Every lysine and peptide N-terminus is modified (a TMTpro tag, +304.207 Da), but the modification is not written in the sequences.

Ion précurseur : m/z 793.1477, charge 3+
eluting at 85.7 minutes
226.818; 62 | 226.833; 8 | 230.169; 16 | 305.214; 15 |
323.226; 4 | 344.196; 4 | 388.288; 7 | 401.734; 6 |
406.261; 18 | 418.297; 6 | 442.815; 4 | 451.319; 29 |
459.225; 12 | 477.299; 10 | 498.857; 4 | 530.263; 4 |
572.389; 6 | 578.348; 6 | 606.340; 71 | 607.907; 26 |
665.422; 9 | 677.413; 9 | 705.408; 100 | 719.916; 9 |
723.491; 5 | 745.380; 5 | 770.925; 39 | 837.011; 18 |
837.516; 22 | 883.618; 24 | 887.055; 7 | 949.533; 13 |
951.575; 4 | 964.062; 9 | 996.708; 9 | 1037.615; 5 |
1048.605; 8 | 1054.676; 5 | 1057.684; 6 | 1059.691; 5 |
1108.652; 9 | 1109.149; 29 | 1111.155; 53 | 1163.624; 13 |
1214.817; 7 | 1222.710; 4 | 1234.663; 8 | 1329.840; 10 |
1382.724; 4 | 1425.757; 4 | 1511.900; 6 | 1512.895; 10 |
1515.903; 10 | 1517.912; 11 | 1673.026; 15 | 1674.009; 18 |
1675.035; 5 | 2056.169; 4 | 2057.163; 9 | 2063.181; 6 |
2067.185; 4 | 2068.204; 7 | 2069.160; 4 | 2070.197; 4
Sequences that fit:
1. TAEVPFVDAFIKK [0.99]
Mods: only the fixed ones; Formula: C94[13C]21H184N18[15N]6O28; Calculated monoisotopic mass: 2376.4239 Da; Share of listed intensity explained: 54%; Bonds covered: 11 of 12; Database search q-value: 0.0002; Protein match: Ribosome maturation factor RimM (rimM, Q6ML96); Species: Bdellovibrio bacteriovorus; Observed mass: 2376.421 Da
Matched peaks: 305.214 = tag ion | 344.196 = VPF internal | 406.261 = b1 | 451.319 = y1 | 459.225 = PFVD internal | 477.299 = b2 | 498.857 = y3(2+) | 530.263 = PFVDA internal | 572.389 = y4(2+) | 578.348 = a3 | 606.340 = b3 | 607.907 = y5(2+) | 665.422 = y6(2+) | 677.413 = a4 | 705.408 = b4 | 837.011 = y9(2+) | 837.516 = y9(2+) isotope | 883.618 = y2 | 949.533 = b6 | 964.062 = b12(2+) | 996.708 = y3 | 1048.605 = b7 | 1163.624 = b8 | 1214.817 = y5 | 1234.663 = b9 | 1329.840 = y6 | 1673.026 = y9

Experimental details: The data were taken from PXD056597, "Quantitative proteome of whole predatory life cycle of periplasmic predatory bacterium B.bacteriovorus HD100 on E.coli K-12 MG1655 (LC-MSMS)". Organism(s): Bdellovibrio bacteriovorus HD100. The protease used was trypsin. The measurements were made on Orbitrap Fusion Lumos.